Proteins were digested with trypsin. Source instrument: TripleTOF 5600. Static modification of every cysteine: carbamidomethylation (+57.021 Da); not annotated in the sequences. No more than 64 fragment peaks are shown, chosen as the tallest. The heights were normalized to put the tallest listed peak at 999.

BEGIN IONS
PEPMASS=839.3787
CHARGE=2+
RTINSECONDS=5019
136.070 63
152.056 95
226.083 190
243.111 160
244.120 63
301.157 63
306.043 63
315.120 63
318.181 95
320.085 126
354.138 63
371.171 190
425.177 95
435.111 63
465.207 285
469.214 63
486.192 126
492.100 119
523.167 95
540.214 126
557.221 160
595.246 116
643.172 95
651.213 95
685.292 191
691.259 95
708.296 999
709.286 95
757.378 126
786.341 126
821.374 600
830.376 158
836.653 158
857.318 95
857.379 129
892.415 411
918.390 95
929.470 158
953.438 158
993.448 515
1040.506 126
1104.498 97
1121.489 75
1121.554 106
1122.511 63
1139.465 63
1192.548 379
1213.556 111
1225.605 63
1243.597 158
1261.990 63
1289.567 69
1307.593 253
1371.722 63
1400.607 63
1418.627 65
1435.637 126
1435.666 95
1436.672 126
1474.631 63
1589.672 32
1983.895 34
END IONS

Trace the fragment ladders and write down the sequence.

Precursor m/z 839.3787 at 2+ works out to 1676.743 Da neutral mass.

From a start of water plus a proton (19.018), the y ions read from the C-terminal end:
y ion 318.181: +299.163 = perhaps L/I + W (order unknown)
y ion 465.207: +147.026 = M(+15.99)
y ion 708.296: +243.089 = perhaps D + Q, or E + N, or G + W (order unknown)
y ion 821.374: +113.078 = L/I
y ion 892.415: +71.041 = A
y ion 993.448: +101.033 = T
y ion 1192.548: +199.100 = perhaps A + Q (order unknown)
y ion 1307.593: +115.045 = D
y ion 1435.637: +128.044 = Q
Taking the last y ion from MH+ leaves 242.11 = perhaps E + L/I, or N + Q (order unknown)

b ladder, starting at 1.007 for a proton, read from the N-terminus:
b2 243.111: +242.104 = perhaps N + Q (order unknown)
b3 371.171: +128.060 = Q
b4 486.192: +115.021 = D
b5 557.221: +71.029 = A
b6 685.292: +128.071 = Q
b7 786.341: +101.049 = T
b8 857.379: +71.038 = A
b ion 1213.556: +356.177 = an unread stretch
b ion 1474.631: +261.075 = perhaps C(+57.02) + T, or M(+15.99) + N (order unknown)
Interval from the last b ion to the full peptide (MH+ less H2O): 185.11 = perhaps G + K (order unknown)

Between the cleavages of b 1474.631 and y 318.181, by the precursor mass: 114.05 = N

What the steps support is {242.104}QDAQTAL{243.089}M(+15.99)N{185.11}; they leave the rest open. Read L as L or I.

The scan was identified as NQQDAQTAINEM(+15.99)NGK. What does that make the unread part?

Gap 242.104 -> NQ (242.102)
Gap 243.089 -> NE (243.086)
Gap 185.11 -> GK (185.116)
Calculated mass 1676.742 Da; observed 1676.743 Da.

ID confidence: 99%
Peak assignments: 226.083 is b2-NH3, 243.111 is b2, 318.181 is y3, 354.138 is b3-NH3, 371.171 is b3, 465.207 is y4, 486.192 is b4, 540.214 is b5-NH3, 557.221 is b5, 685.292 is b6, 691.259 is y6-NH3, 708.296 is y6, 786.341 is b7, 821.374 is y7, 830.376 is parent-H2O 2+, 857.379 is b8, 892.415 is y8, 929.470 is y9-CH4SO, 953.438 is b9-NH3, 993.448 is y9, 1104.498 is y10-NH3, 1192.548 is y11, 1213.556 is b11, 1243.597 is y12-CH4SO, 1289.567 is y12-H2O, 1307.593 is y12, 1418.627 is y13-NH3, 1435.637 is y13, 1474.631 is b13